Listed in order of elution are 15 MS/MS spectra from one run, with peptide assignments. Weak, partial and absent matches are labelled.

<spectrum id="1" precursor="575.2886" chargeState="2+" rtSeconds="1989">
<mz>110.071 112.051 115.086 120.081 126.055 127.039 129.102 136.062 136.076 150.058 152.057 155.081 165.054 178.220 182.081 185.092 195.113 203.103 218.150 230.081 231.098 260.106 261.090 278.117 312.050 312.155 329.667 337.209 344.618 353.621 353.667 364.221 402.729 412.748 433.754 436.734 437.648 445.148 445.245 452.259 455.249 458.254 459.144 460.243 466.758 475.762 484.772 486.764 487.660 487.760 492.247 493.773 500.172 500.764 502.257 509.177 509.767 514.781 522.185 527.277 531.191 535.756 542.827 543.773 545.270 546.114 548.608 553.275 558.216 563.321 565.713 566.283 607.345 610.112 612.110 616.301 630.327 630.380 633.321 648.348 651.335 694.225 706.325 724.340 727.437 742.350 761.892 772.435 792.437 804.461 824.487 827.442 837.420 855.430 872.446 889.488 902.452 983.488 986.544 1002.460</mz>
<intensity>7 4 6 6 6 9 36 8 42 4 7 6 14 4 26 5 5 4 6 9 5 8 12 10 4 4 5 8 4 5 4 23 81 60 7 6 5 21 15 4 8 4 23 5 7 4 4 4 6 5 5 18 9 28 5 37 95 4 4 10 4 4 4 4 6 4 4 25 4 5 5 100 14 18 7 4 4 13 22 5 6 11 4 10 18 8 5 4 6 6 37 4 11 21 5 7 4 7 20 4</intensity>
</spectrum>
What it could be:
1. ETDRRTLQM (95%)
Backbone bonds with an ion: 6 of 8; Neutral mass: 1148.563 Da
Peak identities: 566.283 is precursor-18^2; 402.729 is y6^2; 500.764 is b8^2; 855.430 is b7-17; 261.090 is y2-17; 278.117 is y2; 260.106 is y2-18; 742.350 is b6-17; 983.488 is b8-17; 804.461 is y6; 436.734 is b7^2; 329.667 is b5^2; 648.348 is y5; 231.098 is b2; 492.247 is y4; 460.243 is y7^2; 502.257 is y8-17^2; 150.058 is y1; 203.103 is a2; 902.452 is y7-17

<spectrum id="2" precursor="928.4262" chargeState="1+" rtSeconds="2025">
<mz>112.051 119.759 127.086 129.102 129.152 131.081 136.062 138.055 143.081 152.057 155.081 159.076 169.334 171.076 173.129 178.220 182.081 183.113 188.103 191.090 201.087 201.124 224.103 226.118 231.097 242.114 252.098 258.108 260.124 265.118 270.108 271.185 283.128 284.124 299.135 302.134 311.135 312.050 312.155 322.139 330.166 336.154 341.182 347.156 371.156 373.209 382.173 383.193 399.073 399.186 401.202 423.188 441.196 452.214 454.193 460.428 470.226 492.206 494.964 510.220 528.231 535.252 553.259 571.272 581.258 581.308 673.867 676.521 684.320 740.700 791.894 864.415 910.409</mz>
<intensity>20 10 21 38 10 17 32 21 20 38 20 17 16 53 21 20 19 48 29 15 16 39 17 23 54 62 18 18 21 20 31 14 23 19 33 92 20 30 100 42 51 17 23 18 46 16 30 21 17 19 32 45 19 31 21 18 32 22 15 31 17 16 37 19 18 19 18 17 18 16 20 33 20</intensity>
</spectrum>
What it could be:
1. VTEASTGTY (95%)
Backbone bonds with an ion: 6 of 8; Neutral mass: 927.419 Da
Peak identities: 302.134 is int TEA; 242.114 is int AST-18; 330.166 is b3; 423.188 is y4-18; 322.139 is y3-18; 201.124 is b2; 401.202 is b4; 470.226 is b5-18; 510.220 is y5-18; 283.128 is y2; 383.193 is b4-18; 173.129 is a2; 260.124 is int AST; 265.118 is y2-18; 910.409 is precursor-18; 182.081 is y1; 571.272 is b6-18; 441.196 is y4; 284.124 is int TEA-18; 347.156 is int STGT; 581.258 is y6-18; 528.231 is y5; 373.209 is a4

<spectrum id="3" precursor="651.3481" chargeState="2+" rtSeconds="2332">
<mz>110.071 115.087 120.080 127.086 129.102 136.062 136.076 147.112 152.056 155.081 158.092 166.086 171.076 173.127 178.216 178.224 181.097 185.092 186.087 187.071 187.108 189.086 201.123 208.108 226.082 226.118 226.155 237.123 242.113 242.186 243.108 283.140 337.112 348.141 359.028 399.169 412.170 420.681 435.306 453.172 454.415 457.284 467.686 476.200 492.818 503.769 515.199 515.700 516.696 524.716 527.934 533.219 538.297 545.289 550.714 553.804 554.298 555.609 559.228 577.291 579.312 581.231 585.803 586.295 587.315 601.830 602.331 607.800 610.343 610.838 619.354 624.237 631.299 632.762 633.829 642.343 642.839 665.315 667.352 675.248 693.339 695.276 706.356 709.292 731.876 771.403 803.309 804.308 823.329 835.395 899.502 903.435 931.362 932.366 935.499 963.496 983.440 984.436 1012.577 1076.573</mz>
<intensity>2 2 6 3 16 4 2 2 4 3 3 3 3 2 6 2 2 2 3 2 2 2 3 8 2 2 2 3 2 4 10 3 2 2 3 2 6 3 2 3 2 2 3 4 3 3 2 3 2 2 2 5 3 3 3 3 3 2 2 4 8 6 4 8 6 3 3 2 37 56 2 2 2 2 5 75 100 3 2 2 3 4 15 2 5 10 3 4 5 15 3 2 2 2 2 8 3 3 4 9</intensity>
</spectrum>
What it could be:
1. QPLKEGVRDM[Oxidation]L (90%)
Backbone bonds with an ion: 6 of 10; Neutral mass: 1300.682 Da
Peak identities: 642.839 is precursor-17^2; 642.343 is precursor-18^2; 706.356 is y6; 835.395 is y7; 771.403 is y7-64; 1076.573 is y9; 208.108 is b2-18; 579.312 is b5-17; 963.496 is y8; 587.315 is y10^2; 1012.577 is y9-64; 585.803 is b10^2; 242.186 is int LK; 577.291 is b10-17^2; 503.769 is b9-17^2; 226.118 is b2; 187.071 is int EG

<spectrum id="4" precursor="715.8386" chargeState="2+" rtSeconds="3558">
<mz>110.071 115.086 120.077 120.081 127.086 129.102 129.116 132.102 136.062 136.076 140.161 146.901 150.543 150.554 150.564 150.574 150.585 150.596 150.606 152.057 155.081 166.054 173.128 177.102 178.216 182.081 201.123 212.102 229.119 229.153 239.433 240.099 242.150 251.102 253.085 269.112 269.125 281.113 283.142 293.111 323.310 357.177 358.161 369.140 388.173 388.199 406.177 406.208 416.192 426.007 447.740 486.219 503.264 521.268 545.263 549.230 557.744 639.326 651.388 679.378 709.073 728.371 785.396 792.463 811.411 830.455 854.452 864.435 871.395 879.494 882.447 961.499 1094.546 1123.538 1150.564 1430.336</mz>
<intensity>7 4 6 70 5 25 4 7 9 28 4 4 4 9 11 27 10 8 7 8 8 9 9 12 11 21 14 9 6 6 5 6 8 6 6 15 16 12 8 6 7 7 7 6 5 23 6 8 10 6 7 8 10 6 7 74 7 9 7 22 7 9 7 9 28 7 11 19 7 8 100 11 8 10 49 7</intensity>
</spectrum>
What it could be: no peptide assigned
Neutral mass: 1429.663 Da

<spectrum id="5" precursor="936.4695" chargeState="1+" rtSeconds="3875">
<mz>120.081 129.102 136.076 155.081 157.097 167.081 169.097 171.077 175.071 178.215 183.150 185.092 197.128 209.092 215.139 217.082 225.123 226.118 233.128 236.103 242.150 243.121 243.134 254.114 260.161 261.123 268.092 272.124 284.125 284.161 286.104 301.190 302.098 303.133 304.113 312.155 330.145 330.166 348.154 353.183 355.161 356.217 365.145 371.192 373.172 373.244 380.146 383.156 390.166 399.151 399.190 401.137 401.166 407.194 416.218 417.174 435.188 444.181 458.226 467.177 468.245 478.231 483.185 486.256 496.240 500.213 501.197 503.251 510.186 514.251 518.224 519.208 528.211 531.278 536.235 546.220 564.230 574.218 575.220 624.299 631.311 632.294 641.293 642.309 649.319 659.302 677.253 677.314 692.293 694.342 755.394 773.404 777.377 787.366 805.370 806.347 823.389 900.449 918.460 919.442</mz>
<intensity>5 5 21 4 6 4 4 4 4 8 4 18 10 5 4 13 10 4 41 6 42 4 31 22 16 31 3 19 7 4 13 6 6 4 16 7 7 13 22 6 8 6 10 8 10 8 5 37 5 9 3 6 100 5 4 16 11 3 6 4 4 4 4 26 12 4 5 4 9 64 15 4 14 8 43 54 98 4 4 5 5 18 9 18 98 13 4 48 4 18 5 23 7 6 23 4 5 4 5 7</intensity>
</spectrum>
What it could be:
1. YPSSEIQL (98%)
Backbone bonds with an ion: 7 of 7; Neutral mass: 935.462 Da
Peak identities: 401.166 is int PSSE; 649.319 is a6; 564.230 is b5; 514.251 is int PSSEI; 546.220 is b5-18; 677.314 is b6; 536.235 is a5; 242.150 is y2-18; 233.128 is a2; 261.123 is b2; 805.370 is b7; 773.404 is y7; 254.114 is int PSS-18; 348.154 is b3; 136.076 is Imm-Y; 272.124 is int PSS; 642.309 is int PSSEIQ; 417.174 is b4-18; 304.113 is int SSE; 260.161 is y2; 330.166 is int SEI; 659.302 is b6-18; 286.104 is int SSE-18; 435.188 is b4; 371.192 is int EIQ; 373.244 is y3; 919.442 is precursor-17; 777.377 is a7; 312.155 is int SEI-18; 353.183 is int EIQ-18; 458.226 is int SEIQ; 787.366 is b7-18; 407.194 is a4; 918.460 is precursor-18; 755.394 is y7-18

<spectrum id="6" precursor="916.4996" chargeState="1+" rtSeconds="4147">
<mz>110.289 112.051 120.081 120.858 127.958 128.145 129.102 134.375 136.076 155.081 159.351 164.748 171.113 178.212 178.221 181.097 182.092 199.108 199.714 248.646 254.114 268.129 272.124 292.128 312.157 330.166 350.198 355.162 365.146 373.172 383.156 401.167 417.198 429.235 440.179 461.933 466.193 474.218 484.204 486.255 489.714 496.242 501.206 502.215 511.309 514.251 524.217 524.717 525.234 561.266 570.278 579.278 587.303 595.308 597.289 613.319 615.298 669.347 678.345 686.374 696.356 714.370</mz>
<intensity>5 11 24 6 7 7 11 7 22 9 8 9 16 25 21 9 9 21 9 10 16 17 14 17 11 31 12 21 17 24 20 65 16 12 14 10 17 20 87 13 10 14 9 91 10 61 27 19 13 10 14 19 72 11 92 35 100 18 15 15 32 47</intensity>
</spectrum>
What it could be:
1. TPSSELVAL (90%)
Backbone bonds with an ion: 5 of 8; Neutral mass: 915.492 Da
Peak identities: 615.298 is b6; 597.289 is b6-18; 502.215 is b5; 484.204 is b5-18; 587.303 is a6; 401.167 is int PSSE; 514.251 is int PSSEL; 714.370 is b7; 613.319 is int PSSELV; 696.356 is b7-18; 330.166 is int SEL; 373.172 is b4; 355.162 is b4-18; 199.108 is b2; 474.218 is a5; 417.198 is int SSEL; 171.113 is a2; 254.114 is int PSS-18; 686.374 is a7; 272.124 is int PSS; 429.235 is int SELV; 312.157 is int SEL-18

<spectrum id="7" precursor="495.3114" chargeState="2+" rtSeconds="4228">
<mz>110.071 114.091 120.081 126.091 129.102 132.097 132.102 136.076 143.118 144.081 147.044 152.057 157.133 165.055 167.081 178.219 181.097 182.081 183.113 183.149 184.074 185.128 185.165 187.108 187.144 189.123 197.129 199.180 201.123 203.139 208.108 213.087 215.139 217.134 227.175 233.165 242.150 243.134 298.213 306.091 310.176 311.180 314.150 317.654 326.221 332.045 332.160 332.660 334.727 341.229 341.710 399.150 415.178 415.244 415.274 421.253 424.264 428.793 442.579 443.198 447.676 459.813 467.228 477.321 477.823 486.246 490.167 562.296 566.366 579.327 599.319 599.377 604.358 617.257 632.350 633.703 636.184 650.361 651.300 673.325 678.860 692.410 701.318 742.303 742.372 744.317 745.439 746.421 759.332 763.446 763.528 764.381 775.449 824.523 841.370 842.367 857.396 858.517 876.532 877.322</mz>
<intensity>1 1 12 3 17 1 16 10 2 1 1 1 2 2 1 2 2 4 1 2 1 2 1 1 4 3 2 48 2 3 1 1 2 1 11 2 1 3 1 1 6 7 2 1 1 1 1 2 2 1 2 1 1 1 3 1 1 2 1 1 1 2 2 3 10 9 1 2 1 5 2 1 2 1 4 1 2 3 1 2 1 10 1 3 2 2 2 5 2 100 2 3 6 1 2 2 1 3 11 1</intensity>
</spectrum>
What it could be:
1. LIALRYQL (90%)
Backbone bonds with an ion: 5 of 7; Neutral mass: 988.608 Da
Peak identities: 763.446 is y6; 199.180 is a2; 132.102 is y1; 227.175 is b2; 876.532 is y7; 136.076 is Imm-Y; 692.410 is y5; 746.421 is y6-17; 579.327 is y4; 858.517 is b7; 243.134 is y2-17; 185.128 is int IA; 157.133 is int IA-28; 562.296 is y4-17; 341.229 is int ALR; 242.150 is y2-18; 421.253 is b7-17^2; 298.213 is b3; 114.091 is y1-18

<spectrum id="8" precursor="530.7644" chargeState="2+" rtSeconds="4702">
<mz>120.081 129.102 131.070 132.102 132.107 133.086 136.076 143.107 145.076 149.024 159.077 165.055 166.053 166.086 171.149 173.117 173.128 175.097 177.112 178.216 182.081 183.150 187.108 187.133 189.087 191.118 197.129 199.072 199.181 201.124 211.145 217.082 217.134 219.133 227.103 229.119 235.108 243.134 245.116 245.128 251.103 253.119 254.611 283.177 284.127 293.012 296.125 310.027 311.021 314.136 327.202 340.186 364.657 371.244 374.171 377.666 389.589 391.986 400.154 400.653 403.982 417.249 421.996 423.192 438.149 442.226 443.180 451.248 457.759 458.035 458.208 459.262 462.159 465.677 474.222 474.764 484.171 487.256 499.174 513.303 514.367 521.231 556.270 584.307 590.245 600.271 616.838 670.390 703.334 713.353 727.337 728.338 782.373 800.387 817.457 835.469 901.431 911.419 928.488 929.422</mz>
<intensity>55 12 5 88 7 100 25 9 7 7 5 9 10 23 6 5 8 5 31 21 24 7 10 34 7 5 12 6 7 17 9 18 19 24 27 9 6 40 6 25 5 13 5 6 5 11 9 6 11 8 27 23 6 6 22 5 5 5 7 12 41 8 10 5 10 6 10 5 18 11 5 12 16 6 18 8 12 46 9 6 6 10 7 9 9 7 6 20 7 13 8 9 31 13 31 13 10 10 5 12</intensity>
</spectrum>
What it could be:
1. FPELPESEL (95%)
Backbone bonds with an ion: 7 of 8; Neutral mass: 1059.514 Da
Peak identities: 132.102 is y1; 120.081 is Imm-F; 487.256 is b4; 243.134 is y2-18; 782.373 is b7-18; 245.128 is b2; 340.186 is int PEL; 374.171 is b3; 217.134 is a2; 713.353 is b6; 800.387 is b7; 459.262 is a4; 929.422 is b8; 901.431 is a8; 911.419 is b8-18; 443.180 is int PESE; 296.125 is int PES-18; 584.307 is b5; 314.136 is int PES

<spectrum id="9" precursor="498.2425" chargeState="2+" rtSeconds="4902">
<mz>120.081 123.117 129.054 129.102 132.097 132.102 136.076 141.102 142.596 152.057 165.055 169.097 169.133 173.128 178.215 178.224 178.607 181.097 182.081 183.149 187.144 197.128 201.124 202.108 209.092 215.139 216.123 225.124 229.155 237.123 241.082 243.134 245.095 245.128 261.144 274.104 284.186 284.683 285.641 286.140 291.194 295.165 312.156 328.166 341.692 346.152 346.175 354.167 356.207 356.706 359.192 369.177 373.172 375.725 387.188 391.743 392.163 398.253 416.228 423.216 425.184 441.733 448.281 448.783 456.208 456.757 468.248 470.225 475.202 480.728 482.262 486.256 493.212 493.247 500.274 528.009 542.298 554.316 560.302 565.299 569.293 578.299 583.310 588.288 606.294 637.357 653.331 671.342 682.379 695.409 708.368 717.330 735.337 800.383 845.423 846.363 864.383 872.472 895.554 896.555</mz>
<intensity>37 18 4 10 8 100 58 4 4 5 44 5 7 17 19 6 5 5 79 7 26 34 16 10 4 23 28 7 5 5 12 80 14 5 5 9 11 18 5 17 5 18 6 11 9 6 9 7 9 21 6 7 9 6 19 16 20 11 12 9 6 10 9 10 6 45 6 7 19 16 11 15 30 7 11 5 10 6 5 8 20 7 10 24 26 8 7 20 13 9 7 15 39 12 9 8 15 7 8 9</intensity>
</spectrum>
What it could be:
1. M[Oxidation]PFTLEEL (95%)
Backbone bonds with an ion: 6 of 7; Neutral mass: 994.470 Da
Peak identities: 132.102 is y1; 243.134 is y2-18; 735.337 is b6; 120.081 is Imm-F; 493.212 is b4; 606.294 is b5; 588.288 is b5-18; 392.163 is b3; 671.342 is b6-64; 475.202 is b4-18; 717.330 is b6-18; 864.383 is b7; 245.095 is b2; 800.383 is b7-64; 328.166 is b3-64; 542.298 is b5-64; 346.175 is int PFT; 846.363 is b7-18; 578.299 is a5; 261.144 is y2; 181.097 is b2-64

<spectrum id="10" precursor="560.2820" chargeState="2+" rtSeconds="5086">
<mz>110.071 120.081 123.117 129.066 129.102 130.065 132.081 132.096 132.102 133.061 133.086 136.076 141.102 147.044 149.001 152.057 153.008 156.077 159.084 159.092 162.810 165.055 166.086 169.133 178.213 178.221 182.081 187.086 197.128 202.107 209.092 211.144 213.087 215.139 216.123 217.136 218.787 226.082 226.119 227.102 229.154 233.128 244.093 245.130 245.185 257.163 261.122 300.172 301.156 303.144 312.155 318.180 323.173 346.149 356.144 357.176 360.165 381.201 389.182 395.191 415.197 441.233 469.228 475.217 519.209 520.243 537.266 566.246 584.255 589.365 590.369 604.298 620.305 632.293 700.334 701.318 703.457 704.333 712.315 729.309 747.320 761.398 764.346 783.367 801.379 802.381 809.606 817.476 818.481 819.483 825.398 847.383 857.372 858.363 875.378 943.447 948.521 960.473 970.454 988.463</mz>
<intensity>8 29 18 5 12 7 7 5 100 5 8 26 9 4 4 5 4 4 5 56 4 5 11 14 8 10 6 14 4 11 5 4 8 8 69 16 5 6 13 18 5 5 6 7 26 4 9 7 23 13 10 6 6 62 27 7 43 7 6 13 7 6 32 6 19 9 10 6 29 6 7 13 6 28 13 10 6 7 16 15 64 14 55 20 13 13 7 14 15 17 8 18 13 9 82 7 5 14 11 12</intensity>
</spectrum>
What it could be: none found
Neutral mass: 1118.549 Da

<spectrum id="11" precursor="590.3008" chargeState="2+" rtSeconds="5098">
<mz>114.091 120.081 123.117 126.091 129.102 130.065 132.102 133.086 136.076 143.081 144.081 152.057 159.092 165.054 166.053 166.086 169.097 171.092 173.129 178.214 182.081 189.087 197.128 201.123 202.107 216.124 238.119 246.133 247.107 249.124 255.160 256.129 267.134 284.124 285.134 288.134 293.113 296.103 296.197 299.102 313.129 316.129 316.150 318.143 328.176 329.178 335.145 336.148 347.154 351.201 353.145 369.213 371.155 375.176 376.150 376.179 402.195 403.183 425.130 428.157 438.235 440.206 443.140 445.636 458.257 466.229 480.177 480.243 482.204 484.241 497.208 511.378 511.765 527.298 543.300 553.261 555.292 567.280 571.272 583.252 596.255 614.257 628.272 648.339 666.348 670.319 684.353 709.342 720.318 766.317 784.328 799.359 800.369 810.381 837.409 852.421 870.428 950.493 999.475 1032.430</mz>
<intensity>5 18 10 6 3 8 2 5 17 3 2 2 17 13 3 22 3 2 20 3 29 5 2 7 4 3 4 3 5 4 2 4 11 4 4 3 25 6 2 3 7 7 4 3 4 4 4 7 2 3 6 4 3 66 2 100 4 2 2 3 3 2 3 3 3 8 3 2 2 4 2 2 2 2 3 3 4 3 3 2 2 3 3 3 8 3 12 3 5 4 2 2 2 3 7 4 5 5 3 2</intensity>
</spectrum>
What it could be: no peptide assigned
Neutral mass: 1178.587 Da

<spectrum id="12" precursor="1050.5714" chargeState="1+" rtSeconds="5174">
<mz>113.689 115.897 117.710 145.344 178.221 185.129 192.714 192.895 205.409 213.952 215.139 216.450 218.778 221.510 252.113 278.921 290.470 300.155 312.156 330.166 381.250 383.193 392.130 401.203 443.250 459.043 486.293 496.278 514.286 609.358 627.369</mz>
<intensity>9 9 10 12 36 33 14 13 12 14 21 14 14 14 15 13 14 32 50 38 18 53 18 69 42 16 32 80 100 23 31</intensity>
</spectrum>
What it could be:
1. ALDTLIIEY (95%)
Backbone bonds with an ion: 5 of 8; Neutral mass: 1049.564 Da
Peak identities: 514.286 is b5; 496.278 is b5-18; 401.203 is b4; 383.193 is b4-18; 312.156 is int LDT-18; 443.250 is int LDTL; 330.166 is int LDT; 185.129 is b2; 486.293 is a5; 300.155 is b3; 627.369 is b6; 609.358 is b6-18; 215.139 is int TL

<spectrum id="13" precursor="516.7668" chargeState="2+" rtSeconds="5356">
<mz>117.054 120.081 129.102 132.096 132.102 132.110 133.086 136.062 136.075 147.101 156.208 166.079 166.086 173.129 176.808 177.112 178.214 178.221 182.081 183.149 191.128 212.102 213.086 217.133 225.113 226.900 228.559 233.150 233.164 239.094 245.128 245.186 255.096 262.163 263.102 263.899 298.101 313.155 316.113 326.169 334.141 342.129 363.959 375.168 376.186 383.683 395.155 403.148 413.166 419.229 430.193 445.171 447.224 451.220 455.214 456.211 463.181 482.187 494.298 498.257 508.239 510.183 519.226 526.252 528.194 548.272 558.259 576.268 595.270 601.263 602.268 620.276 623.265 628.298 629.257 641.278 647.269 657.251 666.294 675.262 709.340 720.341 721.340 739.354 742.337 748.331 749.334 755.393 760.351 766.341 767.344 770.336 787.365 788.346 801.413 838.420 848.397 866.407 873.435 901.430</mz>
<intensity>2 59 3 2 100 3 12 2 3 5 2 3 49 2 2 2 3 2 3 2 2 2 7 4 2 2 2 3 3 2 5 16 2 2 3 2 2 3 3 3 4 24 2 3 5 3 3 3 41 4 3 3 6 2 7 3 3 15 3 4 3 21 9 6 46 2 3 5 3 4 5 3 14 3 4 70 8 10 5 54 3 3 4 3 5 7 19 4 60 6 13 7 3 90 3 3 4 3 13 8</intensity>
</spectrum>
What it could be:
1. IPDEADFLL (95%)
Backbone bonds with an ion: 6 of 8; Neutral mass: 1031.519 Da
Peak identities: 132.102 is y1; 788.346 is b7; 641.278 is b6; 760.351 is a7; 120.081 is Imm-F; 675.262 is int PDEADF; 528.194 is int PDEAD; 413.166 is int PDEA; 342.129 is int PDE; 245.186 is y2; 623.265 is b6-18; 873.435 is a8; 901.430 is b8; 455.214 is b4; 770.336 is b7-18; 526.252 is b5; 447.224 is int ADFL; 376.186 is int DFL; 498.257 is a5; 334.141 is int ADF; 316.113 is int DEA; 463.181 is int EADF; 326.169 is b3; 508.239 is b5-18; 183.149 is a2; 298.101 is int DEA-18

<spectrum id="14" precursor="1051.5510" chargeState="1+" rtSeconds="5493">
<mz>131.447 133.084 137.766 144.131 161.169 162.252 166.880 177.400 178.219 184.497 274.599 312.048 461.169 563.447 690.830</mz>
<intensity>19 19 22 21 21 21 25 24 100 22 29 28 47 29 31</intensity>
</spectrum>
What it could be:
1. PTDM[Oxidation]LALKF (35%)
Neutral mass: 1050.544 Da
Peak identities: 461.169 is b4

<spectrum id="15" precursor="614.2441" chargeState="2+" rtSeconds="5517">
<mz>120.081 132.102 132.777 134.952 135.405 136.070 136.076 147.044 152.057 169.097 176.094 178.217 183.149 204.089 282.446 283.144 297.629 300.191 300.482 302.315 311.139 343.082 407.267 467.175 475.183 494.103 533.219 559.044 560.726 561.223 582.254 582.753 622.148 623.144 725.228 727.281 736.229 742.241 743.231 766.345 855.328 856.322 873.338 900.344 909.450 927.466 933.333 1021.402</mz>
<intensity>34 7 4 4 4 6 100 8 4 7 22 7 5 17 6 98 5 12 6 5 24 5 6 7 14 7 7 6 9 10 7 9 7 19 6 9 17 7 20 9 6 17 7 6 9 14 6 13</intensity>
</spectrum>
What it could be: no peptide assigned
Neutral mass: 1226.474 Da

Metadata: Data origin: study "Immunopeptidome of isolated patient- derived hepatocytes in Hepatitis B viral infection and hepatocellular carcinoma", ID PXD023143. Organism(s): Homo sapiens. The sample: extract: HLA-I bound peptides (immunoprecipitation). These are peptides measured without any protease digest. Setup: Orbitrap Fusion Lumos, HCD.